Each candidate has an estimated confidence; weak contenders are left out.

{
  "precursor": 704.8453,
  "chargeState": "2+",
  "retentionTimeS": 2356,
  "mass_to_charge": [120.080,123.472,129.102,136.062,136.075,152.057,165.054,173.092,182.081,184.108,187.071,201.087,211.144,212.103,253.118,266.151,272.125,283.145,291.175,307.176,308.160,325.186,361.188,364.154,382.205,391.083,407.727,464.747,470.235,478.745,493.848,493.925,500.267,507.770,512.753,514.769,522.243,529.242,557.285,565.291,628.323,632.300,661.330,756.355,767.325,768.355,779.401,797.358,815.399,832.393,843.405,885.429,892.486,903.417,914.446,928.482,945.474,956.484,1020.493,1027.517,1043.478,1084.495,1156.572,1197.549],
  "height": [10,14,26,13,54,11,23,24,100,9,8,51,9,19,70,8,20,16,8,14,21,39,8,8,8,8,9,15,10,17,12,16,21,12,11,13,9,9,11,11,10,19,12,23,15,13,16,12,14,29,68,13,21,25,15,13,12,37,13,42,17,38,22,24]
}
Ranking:
  NPLGM(ox)KGEIAEAY (prob. 0.99)
Modifications: oxidation on M5; Monoisotopic mass: 1407.6704 Da; Precursor mass error: +4.0 ppm; Matched intensity: 58%; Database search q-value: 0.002; Measured neutral mass: 1407.676 Da
Peak labels: 136.075 = immonium Y | 173.092 = internal AE-CO | 182.081 = y1 | 184.108 = a2 | 187.071 = internal GE | 201.087 = internal AE | 211.144 = internal PL | 212.103 = b2 | 253.118 = y2 | 272.125 = internal AEA | 307.176 = b3-H2O | 308.160 = b3-NH3 | 325.186 = b3 | 364.154 = y3-H2O | 382.205 = b4 | 470.235 = b9-NH3²⁺ | 478.745 = b9²⁺ | 529.242 = b5 | 779.401 = b8-CH4SO | 843.405 = b8 | 892.486 = b9-CH4SO | 956.484 = b9 | 1020.493 = y10-CH4SO | 1027.517 = b10 | 1084.495 = y10 | 1156.572 = b11

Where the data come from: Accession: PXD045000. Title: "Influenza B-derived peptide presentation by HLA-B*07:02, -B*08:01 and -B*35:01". Origin (species): Homo sapiens. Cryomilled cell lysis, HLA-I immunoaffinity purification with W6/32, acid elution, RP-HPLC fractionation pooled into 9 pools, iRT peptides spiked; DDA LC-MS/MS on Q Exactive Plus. No enzymatic digestion preceded the measurement of these peptides.